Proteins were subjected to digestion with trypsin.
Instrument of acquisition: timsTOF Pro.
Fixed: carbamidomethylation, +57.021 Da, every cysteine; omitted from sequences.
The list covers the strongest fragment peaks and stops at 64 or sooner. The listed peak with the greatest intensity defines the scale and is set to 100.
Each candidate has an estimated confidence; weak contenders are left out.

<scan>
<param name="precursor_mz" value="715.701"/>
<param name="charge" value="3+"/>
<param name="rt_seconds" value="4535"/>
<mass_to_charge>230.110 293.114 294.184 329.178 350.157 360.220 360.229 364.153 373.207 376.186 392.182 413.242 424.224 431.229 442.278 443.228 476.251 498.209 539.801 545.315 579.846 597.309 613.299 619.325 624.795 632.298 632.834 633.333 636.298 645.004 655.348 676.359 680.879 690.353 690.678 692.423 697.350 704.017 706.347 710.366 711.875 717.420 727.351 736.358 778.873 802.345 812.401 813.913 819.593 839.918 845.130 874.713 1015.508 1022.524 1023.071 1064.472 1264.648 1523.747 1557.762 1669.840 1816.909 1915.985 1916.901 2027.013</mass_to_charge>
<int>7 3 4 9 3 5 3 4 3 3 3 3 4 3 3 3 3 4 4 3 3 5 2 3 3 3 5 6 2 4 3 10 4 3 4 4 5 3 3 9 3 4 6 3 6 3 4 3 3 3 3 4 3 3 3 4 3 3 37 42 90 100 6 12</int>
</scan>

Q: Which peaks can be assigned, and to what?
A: 294.184 y2 +FK | 539.801 y9²⁺ | 597.309 y10²⁺ +D | 1264.648 y11 +A | 632.834 y11²⁺ | 697.350 y12²⁺ +E | 778.873 y13²⁺ +Y | 1669.840 y14 +L | 1816.909 y15 +F | 1915.985 y16 +V | 1022.524 y17²⁺ +Q | 230.110 b2 +TQ | 329.178 b3 +V | 476.251 b4 +F | 2027.013 y17-NH3 | 293.114 int. YE | 360.229 int. VFL | 364.153 int. YEA | 424.224 int. FLY | 633.333 y11²⁺+i

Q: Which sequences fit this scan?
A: TQVFLYEADTDRLVEAFK
Posterior probability: 0.99